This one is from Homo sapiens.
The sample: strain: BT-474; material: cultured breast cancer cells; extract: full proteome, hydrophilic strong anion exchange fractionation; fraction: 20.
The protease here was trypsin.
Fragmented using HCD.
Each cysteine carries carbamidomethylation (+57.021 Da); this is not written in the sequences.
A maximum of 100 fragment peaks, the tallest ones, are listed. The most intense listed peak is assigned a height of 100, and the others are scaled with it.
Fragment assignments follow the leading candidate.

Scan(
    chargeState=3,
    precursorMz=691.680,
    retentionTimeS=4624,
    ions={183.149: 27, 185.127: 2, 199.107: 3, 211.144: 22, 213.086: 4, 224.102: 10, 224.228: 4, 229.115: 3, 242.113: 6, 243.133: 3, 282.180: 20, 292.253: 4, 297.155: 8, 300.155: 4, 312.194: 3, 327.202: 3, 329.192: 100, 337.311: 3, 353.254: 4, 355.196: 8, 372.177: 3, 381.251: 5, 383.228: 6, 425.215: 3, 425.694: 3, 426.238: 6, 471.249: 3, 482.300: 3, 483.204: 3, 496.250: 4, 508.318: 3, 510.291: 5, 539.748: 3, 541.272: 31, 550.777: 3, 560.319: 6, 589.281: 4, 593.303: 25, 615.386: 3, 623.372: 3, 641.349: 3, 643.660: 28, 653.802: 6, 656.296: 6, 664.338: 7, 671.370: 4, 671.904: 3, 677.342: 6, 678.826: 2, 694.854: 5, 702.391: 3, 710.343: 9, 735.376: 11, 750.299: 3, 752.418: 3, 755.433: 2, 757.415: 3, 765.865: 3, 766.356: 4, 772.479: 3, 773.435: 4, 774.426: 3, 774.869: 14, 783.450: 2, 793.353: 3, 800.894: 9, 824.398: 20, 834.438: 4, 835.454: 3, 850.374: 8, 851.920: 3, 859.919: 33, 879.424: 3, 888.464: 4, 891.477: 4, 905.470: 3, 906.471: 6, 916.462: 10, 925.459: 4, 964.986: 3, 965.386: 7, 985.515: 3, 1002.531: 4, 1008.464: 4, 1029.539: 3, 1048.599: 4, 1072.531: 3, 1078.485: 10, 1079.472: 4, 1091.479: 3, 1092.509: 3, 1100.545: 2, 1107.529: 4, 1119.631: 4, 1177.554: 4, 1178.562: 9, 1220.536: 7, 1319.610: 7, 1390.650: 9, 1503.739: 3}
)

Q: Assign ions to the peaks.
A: {"y3 +PGR": 329.19, "y5 +PD": 541.27, "y6 +D": 656.30, "y7 +H": 793.35, "y8 +G": 850.37, "y8++": 425.69, "y9++ +D": 483.20, "y10 +L": 1078.49, "y10++": 539.75, "y11 +V": 1177.55, "y11++": 589.28, "y12++ +E": 653.80, "y13++ +L": 710.34, "y14++ +E": 774.87, "y15++ +V": 824.40, "y16++ +A": 859.92, "y17++ +L": 916.46, "y18++ +P": 964.99, "y18+++": 643.66, "b2 +[Carbamyl]-TP": 242.11, "b3 +L": 355.20, "b4 +A": 426.24, "y14-H2O++": 765.87, "y14-NH3++": 766.36, "b2-H2O": 224.10, "a3": 327.20, "PL-CO internal": 183.15, "LA internal": 185.13, "PL internal": 211.14, "DP internal": 213.09, "VE internal": 229.12, "EL internal": 243.13, "PLA internal": 282.18, "AVE internal": 300.16, "ELE internal": 372.18, "PLAV internal": 381.25, "PLAVE internal": 510.29, "PLAVEL internal": 623.37}

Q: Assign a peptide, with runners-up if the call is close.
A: [Carbamyl]-TPLAVELEVLDGHDPDPGR [0.99]